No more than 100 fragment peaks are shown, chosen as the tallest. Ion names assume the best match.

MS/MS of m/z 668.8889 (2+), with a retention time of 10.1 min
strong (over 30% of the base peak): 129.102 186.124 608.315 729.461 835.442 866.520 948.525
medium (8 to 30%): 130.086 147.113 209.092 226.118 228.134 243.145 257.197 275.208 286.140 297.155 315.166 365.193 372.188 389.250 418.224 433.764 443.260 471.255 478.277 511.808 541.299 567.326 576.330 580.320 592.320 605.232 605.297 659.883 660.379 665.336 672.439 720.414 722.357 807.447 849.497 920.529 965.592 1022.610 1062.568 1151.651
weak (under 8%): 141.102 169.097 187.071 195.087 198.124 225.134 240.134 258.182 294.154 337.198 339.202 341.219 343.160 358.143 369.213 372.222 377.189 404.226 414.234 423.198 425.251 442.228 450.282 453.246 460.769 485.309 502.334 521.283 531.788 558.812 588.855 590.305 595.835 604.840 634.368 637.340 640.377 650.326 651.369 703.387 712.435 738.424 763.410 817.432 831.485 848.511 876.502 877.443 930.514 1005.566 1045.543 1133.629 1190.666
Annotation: y1 +K (147.113), y2 +K (275.208), y3 +N (389.250), y4 +I (502.334), y6 +GL (672.439), y7 +G (729.461), y8 +H (866.520), y8++ (433.764), y9 +V (965.592), y10 +G (1022.610), y10++ (511.808), y11 +E (1151.651), y11++ (576.330), y12++ +K (640.377), b2 +GK (186.124), b3 +E (315.166), b4 +G (372.188), b5 +V (471.255), b6 +H (608.315), b7 +G (665.336), b8 +G (722.357), b9 +L (835.442), b9++ (418.224), b10 +I (948.525), b11 +N (1062.568), b11++ (531.788), b12 +K (1190.666), b12++ (595.835), y1-H2O (129.102), y1-NH3 (130.086), y2-H2O (257.197), y2-NH3 (258.182), y3-NH3 (372.222), y4-NH3 (485.309), y7-NH3 (712.435), y8-NH3 (849.497), y8-NH3++ (425.251), y11-H2O++ (567.326), b2-NH3 (169.097), b3-H2O (297.155), b5-H2O (453.246), b6-H2O (590.305), b9-H2O (817.432), b10-H2O (930.514), b11-NH3 (1045.543), a5 (443.260), a6 (580.320), a7 (637.340), a9 (807.447), a10 (920.529), prec-H2O++ (659.883), prec-NH3++ (660.379), internal-EG (187.071), internal-HG (195.087), internal-IN (228.134), internal-NK (243.145), internal-EGV (286.140), internal-GVH (294.154), internal-LIN (341.219), internal-HGGL (365.193), internal-KEGV (414.234), internal-EGVH (423.198)
Ranking:
1) GKEGVHGGLINKK 99%
Formula: C58H101N19O17 | Error: +0.7 ppm | Intensity explained: 77% | Bond coverage: 12 of 12 | Organism: Homo sapiens | Precursor neutral mass: 1335.763 Da | Residues the ladder does not order: none

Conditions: The sample originates from Homo sapiens. Sample conditions: clinical group: histologically normal; time: adult; material: natural killer cells; extract: basic reversed-phase peptide fractionation; method: basic reversed-phase fractionation, LTQ Orbitrap Elite; fraction: 21. These are HCD spectra.